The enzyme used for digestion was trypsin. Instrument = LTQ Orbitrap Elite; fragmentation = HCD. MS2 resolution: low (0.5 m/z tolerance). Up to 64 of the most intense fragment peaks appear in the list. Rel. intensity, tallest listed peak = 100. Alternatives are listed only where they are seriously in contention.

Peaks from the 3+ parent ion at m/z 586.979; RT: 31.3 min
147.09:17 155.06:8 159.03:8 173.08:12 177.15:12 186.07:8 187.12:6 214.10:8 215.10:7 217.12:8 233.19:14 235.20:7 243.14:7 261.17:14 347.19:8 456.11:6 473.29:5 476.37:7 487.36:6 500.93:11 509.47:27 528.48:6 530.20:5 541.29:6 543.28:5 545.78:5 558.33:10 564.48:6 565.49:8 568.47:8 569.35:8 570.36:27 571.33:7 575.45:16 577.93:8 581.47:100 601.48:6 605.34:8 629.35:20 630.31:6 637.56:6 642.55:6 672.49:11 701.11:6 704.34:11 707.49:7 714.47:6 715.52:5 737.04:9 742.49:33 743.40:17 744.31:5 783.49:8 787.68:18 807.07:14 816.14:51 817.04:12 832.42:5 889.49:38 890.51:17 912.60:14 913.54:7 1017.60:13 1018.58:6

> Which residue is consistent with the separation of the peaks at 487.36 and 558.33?
The difference is 70.97, which corresponds to alanine (A), residue mass 71.04.

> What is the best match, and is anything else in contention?
KGTEAAAIKGQVEEAEK, probability 0.99

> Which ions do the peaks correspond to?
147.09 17 y1
155.06 8 none
159.03 8 none
173.08 12 none
177.15 12 none
186.07 8 b2
187.12 6 none
214.10 8 none
215.10 7 none
217.12 8 none
233.19 14 none
235.20 7 none
243.14 7 none
261.17 14 none
347.19 8 y3
456.11 6 none
473.29 5 none
476.37 7 y4
487.36 6 b5
500.93 11 none
509.47 27 y9(2+)
528.48 6 b11(2+)
530.20 5 none
541.29 6 b6-17
543.28 5 none
545.78 5 none
558.33 10 b6
564.48 6 none
565.49 8 none
568.47 8 none
569.35 8 none
570.36 27 none
571.33 7 none
575.45 16 none
577.93 8 b12(2+)
581.47 100 none
601.48 6 none
605.34 8 y5
629.35 20 b7
630.31 6 b7+i
637.56 6 none
642.55 6 b13(2+)
672.49 11 y13(2+)
701.11 6 none
704.34 11 y6
707.49 7 none
714.47 6 none
715.52 5 none
737.04 9 y14(2+)
742.49 33 b8 or b15(2+)
743.40 17 none
744.31 5 none
783.49 8 none
787.68 18 y15(2+)
807.07 14 b16(2+) or y16-18(2+)
816.14 51 y16(2+)
817.04 12 none
832.42 5 y7
889.49 38 y8
890.51 17 y8+i
912.60 14 none
913.54 7 none
1017.60 13 y9
1018.58 6 y9+i

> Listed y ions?
y1, y3, y4, y5, y6, y7, y8, y9, y13, y14, y15 and y16.

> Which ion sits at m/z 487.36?
You are looking at b5 at m/z 487.36, which corresponds to the first 5 residues (KGTEA), charge 1+.

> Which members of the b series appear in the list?
b2, b5, b6, b7, b11, b12 and b13.

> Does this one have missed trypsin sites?
Cleavage did not occur after K1 and K9; the total is 2.